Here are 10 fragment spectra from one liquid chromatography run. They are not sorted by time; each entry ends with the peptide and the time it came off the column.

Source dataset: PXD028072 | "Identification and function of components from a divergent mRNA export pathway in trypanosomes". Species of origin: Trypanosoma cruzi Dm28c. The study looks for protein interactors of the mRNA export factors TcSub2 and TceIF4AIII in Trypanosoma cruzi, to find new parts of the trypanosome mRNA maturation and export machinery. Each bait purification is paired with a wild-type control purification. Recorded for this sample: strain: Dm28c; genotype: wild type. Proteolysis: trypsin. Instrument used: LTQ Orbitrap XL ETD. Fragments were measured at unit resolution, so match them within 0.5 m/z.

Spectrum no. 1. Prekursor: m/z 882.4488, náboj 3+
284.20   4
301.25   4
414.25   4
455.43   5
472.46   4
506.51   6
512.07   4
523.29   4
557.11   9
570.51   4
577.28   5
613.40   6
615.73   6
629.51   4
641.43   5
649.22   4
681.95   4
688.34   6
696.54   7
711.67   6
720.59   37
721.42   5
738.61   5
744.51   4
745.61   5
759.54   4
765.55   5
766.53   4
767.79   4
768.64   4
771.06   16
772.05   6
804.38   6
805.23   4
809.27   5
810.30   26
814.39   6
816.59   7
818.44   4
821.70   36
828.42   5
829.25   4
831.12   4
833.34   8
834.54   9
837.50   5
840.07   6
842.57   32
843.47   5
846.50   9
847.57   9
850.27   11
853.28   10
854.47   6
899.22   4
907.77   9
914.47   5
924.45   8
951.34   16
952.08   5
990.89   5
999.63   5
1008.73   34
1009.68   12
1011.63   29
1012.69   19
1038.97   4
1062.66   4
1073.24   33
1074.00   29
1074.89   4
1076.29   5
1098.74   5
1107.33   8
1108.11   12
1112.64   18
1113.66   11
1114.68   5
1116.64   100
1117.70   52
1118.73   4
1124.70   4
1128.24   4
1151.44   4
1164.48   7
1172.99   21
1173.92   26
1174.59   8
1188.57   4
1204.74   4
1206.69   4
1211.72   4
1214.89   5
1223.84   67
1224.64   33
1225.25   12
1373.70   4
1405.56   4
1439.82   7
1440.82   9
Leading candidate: AQTLSEDSATTTPMVTPSSVAPKPTK, high
Assigned peaks: 1116.64 y22++, 1223.84 y24++, 720.59 y14++, 821.70 y16++, 1008.73 y20++, 1073.24 y21++, 1011.63 y10, 810.30 y24-H2O+++ or y8-NH3, 1172.99 y23++, 1012.69 y10 13C, 1112.64 y11, 951.34 y19++, 771.06 y15++, 1113.66 y11 13C, 907.77 y18++, 557.11 y11++, 1439.82 y14, 814.39 b8-H2O, 641.43 y6, 914.47 y9, 1206.69 b12, 1188.57 b12-H2O, 414.25 b4, 301.25 b3, 1211.72 y12
Retention time: 43.4 min

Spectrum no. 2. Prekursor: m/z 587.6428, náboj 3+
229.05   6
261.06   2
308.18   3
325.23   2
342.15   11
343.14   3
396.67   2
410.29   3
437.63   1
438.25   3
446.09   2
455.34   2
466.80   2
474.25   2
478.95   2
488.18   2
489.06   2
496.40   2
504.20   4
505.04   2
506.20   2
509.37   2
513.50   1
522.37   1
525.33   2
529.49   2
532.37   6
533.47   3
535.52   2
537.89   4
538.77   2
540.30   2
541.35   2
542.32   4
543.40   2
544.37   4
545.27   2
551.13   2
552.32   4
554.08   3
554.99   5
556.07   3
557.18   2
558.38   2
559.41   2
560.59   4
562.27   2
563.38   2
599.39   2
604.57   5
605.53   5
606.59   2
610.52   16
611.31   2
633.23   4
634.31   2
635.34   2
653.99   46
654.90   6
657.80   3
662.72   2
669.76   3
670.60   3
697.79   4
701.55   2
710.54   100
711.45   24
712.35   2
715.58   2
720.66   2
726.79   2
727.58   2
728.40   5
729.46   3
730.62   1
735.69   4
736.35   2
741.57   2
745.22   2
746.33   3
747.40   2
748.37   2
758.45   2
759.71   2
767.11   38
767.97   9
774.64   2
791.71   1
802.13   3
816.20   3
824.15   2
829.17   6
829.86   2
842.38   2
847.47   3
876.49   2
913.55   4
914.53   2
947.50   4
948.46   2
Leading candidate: NNILSGVSSIENETKR, high
Assigned peaks: 710.54 y13++, 653.99 y12++, 767.11 y14++, 610.52 y11++, 342.15 b3, 229.05 b2, 532.37 y9++, 542.32 b5
Retention time: 46.2 min

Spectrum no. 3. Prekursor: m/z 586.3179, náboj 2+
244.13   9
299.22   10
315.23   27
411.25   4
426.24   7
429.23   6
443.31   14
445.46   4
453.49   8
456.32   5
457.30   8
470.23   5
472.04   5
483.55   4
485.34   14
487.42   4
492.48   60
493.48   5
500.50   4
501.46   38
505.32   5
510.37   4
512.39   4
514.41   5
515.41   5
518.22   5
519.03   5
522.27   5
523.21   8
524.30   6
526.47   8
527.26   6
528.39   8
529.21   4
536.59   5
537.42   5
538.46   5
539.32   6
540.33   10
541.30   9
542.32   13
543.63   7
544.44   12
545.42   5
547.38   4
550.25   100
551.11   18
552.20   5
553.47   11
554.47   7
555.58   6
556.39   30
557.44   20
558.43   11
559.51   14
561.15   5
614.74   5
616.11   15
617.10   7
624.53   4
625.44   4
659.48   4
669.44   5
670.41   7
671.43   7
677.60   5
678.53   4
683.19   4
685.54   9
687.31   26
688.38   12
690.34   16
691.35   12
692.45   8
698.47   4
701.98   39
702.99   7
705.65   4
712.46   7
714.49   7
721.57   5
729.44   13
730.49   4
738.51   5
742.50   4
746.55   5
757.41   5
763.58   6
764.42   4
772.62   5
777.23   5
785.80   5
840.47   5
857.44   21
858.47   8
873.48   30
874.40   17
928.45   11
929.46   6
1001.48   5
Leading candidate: VAQWMLQAPK, high
Assigned peaks: 501.46 y8++, 873.48 y7, 556.39 y5, 315.23 y3, 687.31 y6, 857.44 b7, 874.40 y7 13C, 485.34 b4, 443.31 y4, 729.44 b6, 688.38 y6 13C, 928.45 b8, 299.22 b3, 244.13 y2, 457.30 a4, 858.47 b7 13C, 670.41 y6-NH3, 426.24 y4-NH3, 712.46 b6-NH3, 929.46 b8 13C, 539.32 y5-NH3, 1001.48 y8, 840.47 b7-NH3, 730.49 b6 13C
Retention time: 48.6 min

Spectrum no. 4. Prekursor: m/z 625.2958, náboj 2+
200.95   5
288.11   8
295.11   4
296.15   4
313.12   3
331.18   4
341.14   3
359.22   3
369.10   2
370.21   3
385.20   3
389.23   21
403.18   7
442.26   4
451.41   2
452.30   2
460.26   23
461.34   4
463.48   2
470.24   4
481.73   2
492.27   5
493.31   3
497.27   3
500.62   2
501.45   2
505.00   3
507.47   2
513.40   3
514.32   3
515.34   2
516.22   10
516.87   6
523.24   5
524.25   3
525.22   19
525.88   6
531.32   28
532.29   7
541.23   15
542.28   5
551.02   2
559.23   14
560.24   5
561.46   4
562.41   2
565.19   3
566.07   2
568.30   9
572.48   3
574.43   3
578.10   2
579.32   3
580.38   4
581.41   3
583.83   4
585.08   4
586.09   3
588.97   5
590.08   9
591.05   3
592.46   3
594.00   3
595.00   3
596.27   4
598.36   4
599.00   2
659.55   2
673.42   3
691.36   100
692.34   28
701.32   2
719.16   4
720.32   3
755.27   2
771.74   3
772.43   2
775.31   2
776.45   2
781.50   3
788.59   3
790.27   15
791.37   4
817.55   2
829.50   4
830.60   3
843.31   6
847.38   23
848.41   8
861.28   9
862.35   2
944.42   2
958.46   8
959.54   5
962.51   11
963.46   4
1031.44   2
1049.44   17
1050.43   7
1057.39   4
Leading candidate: AESDGVC[+57.0215]AATIR, high
Assigned peaks: 691.36 y6, 692.34 y6 13C, 531.32 y5, 460.26 y4, 847.38 y8, 389.23 y3, 525.22 y10++, 1049.44 y10, 790.27 b8, 541.23 b6-H2O, 559.23 b6, 962.51 y9, 516.22 y10-H2O++, 590.08 y11++, 861.28 b9, 288.11 b3 or y2, 848.41 y8 13C, 403.18 b4, 532.29 y5 13C, 1050.43 y10 13C, 843.31 b9-H2O, 542.28 b6-H2O 13C, 560.24 b6 13C, 461.34 y4 13C, 719.16 b7, 791.37 b8 13C, 963.46 y9 13C, 385.20 b4-H2O, 514.32 y5-NH3, 1031.44 y10-H2O, 701.32 b7-H2O, 862.35 b9 13C
Retention time: 34.1 min

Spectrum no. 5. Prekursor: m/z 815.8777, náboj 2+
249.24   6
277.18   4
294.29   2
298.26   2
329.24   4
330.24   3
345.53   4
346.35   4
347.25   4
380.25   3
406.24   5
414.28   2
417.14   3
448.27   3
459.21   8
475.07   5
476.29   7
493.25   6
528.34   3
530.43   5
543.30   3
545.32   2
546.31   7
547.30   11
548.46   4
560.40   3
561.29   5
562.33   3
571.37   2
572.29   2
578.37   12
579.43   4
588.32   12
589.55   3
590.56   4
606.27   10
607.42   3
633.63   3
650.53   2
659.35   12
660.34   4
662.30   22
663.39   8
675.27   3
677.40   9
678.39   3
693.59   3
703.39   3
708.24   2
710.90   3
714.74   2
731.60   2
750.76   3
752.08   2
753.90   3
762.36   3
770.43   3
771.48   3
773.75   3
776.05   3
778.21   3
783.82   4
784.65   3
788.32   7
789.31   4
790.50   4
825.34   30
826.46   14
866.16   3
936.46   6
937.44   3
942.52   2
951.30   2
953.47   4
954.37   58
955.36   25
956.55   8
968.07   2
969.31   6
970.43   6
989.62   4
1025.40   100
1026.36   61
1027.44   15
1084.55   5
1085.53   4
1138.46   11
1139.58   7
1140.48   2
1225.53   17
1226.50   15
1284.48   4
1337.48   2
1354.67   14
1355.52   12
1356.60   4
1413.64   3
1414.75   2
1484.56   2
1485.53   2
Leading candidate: YLESLAEYDAEEAK, high
Assigned peaks: 1025.40 y9, 1026.36 y9 13C, 954.37 y8, 825.34 y7, 955.36 y8 13C, 662.30 y6, 1225.53 y11, 1226.50 y11 13C, 826.46 y7 13C, 1354.67 y12, 588.32 b5-H2O, 1355.52 y12 13C, 578.37 a5, 659.35 b6-H2O, 547.30 y5, 1138.46 y10, 606.27 b5, 677.40 b6, 459.21 y4-NH3, 663.39 y6 13C, 1139.58 y10 13C, 788.32 b7-H2O, 476.29 y4, 936.46 y8-H2O, 493.25 b4, 406.24 b3, 1084.55 b9, 548.46 y5 13C, 277.18 b2, 1284.48 b11, 329.24 y3-H2O, 789.31 b7-H2O 13C, 1085.53 b9 13C, 1413.64 b12, 678.39 b6 13C, 607.42 b5 13C, 1484.56 b13, 1414.75 b12 13C, 1485.53 b13 13C
Retention time: 49.4 min

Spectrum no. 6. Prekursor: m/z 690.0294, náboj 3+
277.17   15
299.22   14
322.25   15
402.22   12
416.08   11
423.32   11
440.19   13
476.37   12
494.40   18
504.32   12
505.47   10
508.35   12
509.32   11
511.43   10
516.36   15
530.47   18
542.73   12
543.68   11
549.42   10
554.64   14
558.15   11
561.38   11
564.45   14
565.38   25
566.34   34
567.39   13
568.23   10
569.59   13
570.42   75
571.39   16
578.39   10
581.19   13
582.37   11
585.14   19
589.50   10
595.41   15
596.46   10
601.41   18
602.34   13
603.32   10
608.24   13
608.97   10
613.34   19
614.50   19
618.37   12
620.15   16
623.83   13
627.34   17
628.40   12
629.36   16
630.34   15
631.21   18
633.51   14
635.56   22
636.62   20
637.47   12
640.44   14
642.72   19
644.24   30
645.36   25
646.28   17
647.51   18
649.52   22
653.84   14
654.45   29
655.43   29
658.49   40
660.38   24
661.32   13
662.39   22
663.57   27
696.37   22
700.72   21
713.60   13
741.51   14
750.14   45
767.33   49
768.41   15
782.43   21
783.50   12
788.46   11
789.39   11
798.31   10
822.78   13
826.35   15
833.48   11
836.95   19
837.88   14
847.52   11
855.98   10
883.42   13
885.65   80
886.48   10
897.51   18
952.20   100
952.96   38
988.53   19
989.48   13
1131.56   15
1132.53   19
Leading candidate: ALNPPPEQNPLDLVFKEF, high
Assigned peaks: 952.20 b17++, 885.65 y15++, 570.42 y4, 750.14 b14++, 644.24 b12++, 782.43 y6, 836.95 y14++, 897.51 y7, 571.39 y4 13C, 299.22 b3, 783.50 y6 13C, 847.52 b8, 423.32 y3, 788.46 y13++
Retention time: 76.5 min

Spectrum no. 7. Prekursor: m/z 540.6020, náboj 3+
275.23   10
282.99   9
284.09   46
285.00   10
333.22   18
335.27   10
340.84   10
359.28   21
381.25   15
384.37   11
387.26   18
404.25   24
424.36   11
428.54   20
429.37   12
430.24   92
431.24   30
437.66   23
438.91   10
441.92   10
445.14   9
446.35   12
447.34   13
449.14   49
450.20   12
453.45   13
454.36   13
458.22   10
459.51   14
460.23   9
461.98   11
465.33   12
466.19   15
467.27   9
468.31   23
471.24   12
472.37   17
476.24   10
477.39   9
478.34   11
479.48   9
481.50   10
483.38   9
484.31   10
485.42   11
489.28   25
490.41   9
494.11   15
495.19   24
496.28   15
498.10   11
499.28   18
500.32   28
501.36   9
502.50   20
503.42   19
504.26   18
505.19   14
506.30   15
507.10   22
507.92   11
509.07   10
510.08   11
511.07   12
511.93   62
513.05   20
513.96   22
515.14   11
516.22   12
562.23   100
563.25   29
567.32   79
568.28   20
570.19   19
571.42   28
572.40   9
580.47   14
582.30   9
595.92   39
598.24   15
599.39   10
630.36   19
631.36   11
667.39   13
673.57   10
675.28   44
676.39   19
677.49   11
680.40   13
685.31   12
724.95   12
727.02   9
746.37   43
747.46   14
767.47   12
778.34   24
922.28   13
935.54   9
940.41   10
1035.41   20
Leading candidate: [-17.0265]-QDAYHSPASIHAALR, high
Assigned peaks: 430.24 y4, 567.32 y5, 511.93 y10++, 284.09 y5++, 595.92 b11++, 431.24 y4 13C, 468.31 y9++, 359.28 y3, 568.28 y5 13C, 598.24 b5, 580.47 y11++, 680.40 y6, 685.31 b6, 767.47 y7, 384.37 y7++, 940.41 b9, 935.54 y9
Retention time: 40.0 min

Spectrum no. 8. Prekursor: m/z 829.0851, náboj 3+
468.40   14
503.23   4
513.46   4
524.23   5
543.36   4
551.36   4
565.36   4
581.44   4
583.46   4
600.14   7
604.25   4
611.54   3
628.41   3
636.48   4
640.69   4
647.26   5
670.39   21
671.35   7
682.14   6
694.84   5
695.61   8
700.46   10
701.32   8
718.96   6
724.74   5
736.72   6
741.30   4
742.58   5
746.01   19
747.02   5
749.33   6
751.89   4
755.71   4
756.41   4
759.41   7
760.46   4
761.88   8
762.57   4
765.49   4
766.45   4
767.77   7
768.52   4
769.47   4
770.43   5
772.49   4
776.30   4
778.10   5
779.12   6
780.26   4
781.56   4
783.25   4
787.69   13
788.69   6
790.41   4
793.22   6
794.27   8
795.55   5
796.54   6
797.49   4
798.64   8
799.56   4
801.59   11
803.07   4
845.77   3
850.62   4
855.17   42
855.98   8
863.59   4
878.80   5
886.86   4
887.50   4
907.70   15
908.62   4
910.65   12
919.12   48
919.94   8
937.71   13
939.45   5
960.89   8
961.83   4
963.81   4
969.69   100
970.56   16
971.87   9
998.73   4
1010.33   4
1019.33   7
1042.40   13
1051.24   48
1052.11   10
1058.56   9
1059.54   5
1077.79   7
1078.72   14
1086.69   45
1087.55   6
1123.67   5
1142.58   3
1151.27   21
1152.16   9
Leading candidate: ALEAYTQAM[+15.9949]QYNSSLKPTSPIR, high
Assigned peaks: 969.69 y17++, 1051.24 y18++ or b19++, 919.12 y16++, 1086.69 y19++, 855.17 y15++, 1151.27 y20++, 670.39 y6, 746.01 y13++, 787.69 b14++, 671.35 y6 13C
Retention time: 45.9 min

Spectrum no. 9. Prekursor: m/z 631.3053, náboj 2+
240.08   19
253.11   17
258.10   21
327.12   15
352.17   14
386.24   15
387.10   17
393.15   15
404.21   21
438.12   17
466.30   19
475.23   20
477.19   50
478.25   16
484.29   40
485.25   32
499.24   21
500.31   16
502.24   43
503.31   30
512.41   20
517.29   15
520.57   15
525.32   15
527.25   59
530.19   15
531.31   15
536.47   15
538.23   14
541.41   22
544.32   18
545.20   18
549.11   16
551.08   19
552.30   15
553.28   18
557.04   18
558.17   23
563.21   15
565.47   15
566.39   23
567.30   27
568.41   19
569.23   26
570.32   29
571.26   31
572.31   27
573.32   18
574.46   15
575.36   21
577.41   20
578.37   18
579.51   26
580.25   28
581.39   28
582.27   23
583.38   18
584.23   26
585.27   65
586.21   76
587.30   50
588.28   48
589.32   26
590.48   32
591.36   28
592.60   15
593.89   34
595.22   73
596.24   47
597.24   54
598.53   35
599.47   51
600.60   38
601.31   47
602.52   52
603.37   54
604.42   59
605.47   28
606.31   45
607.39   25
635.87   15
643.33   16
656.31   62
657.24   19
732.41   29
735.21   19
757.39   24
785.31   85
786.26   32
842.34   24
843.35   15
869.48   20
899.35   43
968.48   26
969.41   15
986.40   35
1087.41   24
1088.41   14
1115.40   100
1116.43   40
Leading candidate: LRQEEEGGSEK, high
Assigned peaks: 1115.40 b10, 785.31 b6, 656.31 b5, 527.25 b4, 477.19 y5, 606.31 y6, 899.35 b8, 1116.43 b10 13C, 986.40 b9, 786.26 b6 13C, 842.34 b7, 499.24 a4, 258.10 y2-H2O, 657.24 b5 13C, 735.21 y7, 253.11 b2-NH3, 478.25 y5 13C, 843.35 b7 13C
Retention time: 18.4 min

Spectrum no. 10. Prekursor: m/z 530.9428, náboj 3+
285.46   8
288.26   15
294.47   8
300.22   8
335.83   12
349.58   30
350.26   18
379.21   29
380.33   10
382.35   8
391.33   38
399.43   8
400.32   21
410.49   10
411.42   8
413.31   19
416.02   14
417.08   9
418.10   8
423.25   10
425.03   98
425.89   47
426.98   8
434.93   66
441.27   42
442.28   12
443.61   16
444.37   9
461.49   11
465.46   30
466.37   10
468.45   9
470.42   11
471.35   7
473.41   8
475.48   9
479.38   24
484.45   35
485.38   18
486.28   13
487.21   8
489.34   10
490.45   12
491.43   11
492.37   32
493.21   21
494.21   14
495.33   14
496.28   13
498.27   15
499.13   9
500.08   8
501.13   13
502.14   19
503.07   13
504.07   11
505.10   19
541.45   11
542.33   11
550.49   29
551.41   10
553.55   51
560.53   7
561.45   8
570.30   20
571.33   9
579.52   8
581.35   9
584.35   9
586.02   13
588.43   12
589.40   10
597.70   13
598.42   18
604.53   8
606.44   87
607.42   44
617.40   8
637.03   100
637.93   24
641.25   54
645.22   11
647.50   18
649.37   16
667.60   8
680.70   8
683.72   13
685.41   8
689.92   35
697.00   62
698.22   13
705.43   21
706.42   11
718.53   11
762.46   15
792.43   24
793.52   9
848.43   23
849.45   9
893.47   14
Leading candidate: RFHEQTSVNLFGR, high
Assigned peaks: 606.44 y5, 434.93 b7-H2O++, 607.42 y5 13C, 441.27 b3, 391.33 b6-H2O++, 484.45 b8-H2O++, 492.37 y4, 379.21 y3, 550.49 b9++, 792.43 y7, 400.32 b6++, 705.43 y6, 570.30 b4, 413.31 a3, 893.47 y8, 442.28 b3 13C, 706.42 y6 13C, 423.25 b3-H2O, 380.33 y3 13C, 571.33 b4 13C, 793.52 y7 13C, 680.70 b11++
Retention time: 40.2 min